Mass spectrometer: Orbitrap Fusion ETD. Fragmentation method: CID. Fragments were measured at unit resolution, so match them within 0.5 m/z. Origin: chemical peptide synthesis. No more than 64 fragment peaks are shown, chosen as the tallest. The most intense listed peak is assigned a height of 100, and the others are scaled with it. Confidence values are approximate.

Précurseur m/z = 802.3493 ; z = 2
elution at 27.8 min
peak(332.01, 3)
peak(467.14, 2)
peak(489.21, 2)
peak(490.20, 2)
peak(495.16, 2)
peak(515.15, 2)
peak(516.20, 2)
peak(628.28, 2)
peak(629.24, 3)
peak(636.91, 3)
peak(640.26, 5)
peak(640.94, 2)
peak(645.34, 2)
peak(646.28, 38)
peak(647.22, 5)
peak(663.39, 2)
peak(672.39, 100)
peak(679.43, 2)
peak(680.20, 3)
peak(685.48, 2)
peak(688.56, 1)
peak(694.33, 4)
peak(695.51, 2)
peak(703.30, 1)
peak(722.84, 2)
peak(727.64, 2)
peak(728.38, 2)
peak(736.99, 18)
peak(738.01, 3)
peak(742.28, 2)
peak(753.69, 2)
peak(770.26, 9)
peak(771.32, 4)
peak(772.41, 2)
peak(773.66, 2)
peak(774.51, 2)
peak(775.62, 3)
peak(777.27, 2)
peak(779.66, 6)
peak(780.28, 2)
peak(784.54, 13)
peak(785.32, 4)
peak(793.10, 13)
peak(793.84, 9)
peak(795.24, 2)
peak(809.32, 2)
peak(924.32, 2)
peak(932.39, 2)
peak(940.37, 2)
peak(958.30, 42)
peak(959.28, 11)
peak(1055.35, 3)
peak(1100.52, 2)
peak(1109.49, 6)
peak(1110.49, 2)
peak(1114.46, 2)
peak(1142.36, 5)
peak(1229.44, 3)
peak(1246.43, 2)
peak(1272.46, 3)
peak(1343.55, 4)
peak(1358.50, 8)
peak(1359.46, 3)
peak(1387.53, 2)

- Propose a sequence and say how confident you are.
  SEDYGKDYPSSENL (90%)

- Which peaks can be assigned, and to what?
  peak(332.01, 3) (b3)
peak(467.14, 2) (?)
peak(489.21, 2) (?)
peak(490.20, 2) (?)
peak(495.16, 2) (?)
peak(515.15, 2) (?)
peak(516.20, 2) (?)
peak(628.28, 2) (?)
peak(629.24, 3) (y6-NH3)
peak(636.91, 3) (y11^2)
peak(640.26, 5) (?)
peak(640.94, 2) (?)
peak(645.34, 2) (?)
peak(646.28, 38) (y6)
peak(647.22, 5) (y6 13C)
peak(663.39, 2) (?)
peak(672.39, 100) (?)
peak(679.43, 2) (?)
peak(680.20, 3) (b6)
peak(685.48, 2) (?)
peak(688.56, 1) (?)
peak(694.33, 4) (y12^2)
peak(695.51, 2) (?)
peak(703.30, 1) (?)
peak(722.84, 2) (?)
peak(727.64, 2) (?)
peak(728.38, 2) (?)
peak(736.99, 18) (b13^2)
peak(738.01, 3) (?)
peak(742.28, 2) (?)
peak(753.69, 2) (?)
peak(770.26, 9) (?)
peak(771.32, 4) (?)
peak(772.41, 2) (?)
peak(773.66, 2) (?)
peak(774.51, 2) (?)
peak(775.62, 3) (?)
peak(777.27, 2) (b7-H2O)
peak(779.66, 6) (?)
peak(780.28, 2) (?)
peak(784.54, 13) (?)
peak(785.32, 4) (?)
peak(793.10, 13) (precursor-H2O^2)
peak(793.84, 9) (?)
peak(795.24, 2) (b7)
peak(809.32, 2) (?)
peak(924.32, 2) (?)
peak(932.39, 2) (?)
peak(940.37, 2) (?)
peak(958.30, 42) (b8)
peak(959.28, 11) (b8 13C)
peak(1055.35, 3) (b9)
peak(1100.52, 2) (?)
peak(1109.49, 6) (y10)
peak(1110.49, 2) (y10 13C)
peak(1114.46, 2) (a10)
peak(1142.36, 5) (b10)
peak(1229.44, 3) (b11)
peak(1246.43, 2) (?)
peak(1272.46, 3) (y11)
peak(1343.55, 4) (?)
peak(1358.50, 8) (b12)
peak(1359.46, 3) (b12 13C)
peak(1387.53, 2) (?)

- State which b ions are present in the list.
  b3, b6, b7, b8, b9, b10, b11, b12 and b13.

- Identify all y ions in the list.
  y6, y10, y11 and y12.